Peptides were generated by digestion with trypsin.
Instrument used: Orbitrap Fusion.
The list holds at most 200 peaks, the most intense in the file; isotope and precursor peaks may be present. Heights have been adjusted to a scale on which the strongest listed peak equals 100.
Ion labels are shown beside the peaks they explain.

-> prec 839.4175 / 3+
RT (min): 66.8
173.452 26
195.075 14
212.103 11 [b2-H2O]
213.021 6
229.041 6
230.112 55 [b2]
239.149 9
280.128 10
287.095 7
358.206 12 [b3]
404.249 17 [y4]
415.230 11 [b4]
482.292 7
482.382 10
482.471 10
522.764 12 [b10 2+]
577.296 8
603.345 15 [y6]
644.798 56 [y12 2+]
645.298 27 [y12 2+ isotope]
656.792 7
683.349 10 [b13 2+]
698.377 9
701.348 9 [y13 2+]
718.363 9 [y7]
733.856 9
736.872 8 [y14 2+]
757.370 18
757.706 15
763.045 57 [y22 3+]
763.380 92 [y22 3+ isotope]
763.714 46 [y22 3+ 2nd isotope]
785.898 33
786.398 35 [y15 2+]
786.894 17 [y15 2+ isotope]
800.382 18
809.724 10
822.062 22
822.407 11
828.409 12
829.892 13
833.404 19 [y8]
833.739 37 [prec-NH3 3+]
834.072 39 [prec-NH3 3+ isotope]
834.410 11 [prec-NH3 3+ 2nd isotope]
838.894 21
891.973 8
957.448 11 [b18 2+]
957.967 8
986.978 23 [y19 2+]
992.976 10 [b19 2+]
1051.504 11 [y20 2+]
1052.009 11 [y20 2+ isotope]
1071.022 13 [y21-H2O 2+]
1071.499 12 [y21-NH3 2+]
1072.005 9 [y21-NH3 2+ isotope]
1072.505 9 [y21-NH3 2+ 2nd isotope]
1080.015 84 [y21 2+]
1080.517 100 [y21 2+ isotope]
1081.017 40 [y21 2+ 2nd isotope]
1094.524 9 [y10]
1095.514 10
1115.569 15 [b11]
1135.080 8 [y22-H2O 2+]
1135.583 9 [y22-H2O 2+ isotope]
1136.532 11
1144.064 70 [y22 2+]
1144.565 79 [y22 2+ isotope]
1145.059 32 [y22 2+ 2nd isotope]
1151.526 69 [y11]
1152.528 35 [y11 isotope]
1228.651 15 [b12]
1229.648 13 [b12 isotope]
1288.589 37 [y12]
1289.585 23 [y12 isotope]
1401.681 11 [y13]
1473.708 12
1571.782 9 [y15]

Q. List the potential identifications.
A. TQKGENTSVVAIHGNFDDAQTGVK
Est. probability: 99%